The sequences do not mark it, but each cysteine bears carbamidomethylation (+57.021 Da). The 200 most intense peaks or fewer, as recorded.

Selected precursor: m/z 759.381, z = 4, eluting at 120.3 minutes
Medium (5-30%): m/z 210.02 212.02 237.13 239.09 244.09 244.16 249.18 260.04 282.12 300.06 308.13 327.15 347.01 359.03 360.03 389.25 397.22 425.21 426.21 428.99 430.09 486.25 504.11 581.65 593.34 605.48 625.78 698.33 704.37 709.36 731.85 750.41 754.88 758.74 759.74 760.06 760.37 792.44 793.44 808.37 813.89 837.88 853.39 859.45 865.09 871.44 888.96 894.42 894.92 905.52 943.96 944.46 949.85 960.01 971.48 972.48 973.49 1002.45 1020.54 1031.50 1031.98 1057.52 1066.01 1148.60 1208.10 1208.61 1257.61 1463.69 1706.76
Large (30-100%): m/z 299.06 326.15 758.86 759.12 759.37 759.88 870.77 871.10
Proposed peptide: STHVPVGEDQVQHMELVQDLAQGFNKK
Est. probability: 0.90
Formula: C131H208N38O43S; Intensity explained: 35%; Protein match: Tryptophan--tRNA ligase, mitochondrial (WARS2, Q9UGM6)
Fragment ions:
308.13	b(3)-H2O
326.15	b(3)
327.15	b(3) M+1
389.25	y(3)
397.22	a(4)
425.21	b(4)
426.21	b(4) M+1
593.34	y(5)
704.37	y(6)-NH3
754.88	parent-H2O^4+
792.44	y(7)
793.44	y(7) M+1
837.88	b(15)^2+
870.77	y(23)^3+
871.10	y(23)^3+ M+1
871.44	y(23)^3+ M+2
894.42	b(16)^2+
894.92	b(16)^2+ M+1
905.52	y(8)
943.96	b(17)^2+
944.46	b(17)^2+ M+1
1020.54	y(9)
1148.60	y(10)

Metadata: Species listed for the study: Homo sapiens and Mus musculus. Digestion was done with trypsin. The data come from Q Exactive.